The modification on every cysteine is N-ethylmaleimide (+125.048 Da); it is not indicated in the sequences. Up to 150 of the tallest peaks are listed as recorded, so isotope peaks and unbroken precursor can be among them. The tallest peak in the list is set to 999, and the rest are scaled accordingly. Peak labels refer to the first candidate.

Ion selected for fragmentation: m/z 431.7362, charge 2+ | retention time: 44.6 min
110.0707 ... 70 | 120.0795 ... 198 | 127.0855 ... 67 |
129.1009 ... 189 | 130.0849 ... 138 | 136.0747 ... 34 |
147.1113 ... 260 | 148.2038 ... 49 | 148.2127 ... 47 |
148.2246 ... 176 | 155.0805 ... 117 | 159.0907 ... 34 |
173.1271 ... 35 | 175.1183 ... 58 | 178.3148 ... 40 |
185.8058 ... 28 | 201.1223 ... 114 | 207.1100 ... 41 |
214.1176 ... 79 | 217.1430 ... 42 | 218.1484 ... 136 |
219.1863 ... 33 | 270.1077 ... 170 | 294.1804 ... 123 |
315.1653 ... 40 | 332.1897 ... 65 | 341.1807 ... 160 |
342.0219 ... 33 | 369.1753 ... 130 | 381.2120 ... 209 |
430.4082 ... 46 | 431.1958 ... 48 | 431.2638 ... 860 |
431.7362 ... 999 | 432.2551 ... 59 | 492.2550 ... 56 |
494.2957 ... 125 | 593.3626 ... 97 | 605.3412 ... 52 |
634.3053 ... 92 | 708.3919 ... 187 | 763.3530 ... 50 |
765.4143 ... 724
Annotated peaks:
y1: 147.1113
y2: 294.1804
y3: 381.2120
y4: 494.2957
y5: 593.3626
y6: 708.3919
y7: 765.4143
b2: 155.0805
b3: 270.1077
b4: 369.1753
y1-18: 129.1009
y1-17: 130.0849
a2: 127.0855
a4: 341.1807
precursor^2: 431.7362
int IS-28: 173.1271
int IS: 201.1223
imm. F: 120.0795
Putative peptide: PGDVISFK
How sure: 99%
Alternatives: none
Modifications: none
Elemental formula: C40H63N9O12
Monoisotopic mass: 861.4596 Da
Share of listed intensity explained: 64%
Cleavages seen: 7 of 7
Order taken from the database: none

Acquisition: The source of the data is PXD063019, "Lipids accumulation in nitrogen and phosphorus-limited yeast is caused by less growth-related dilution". Species listed for the study: Yarrowia lipolytica and Rhodotorula toruloides. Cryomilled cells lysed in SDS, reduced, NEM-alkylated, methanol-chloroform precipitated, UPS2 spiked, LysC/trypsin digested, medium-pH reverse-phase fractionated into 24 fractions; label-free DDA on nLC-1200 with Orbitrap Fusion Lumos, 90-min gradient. Sample conditions: strain: IFO0880; material: cells; method: label-free data-dependent acquisition, Orbitrap Fusion Lumos. Proteolytic enzyme: trypsin. The fragments were produced by HCD.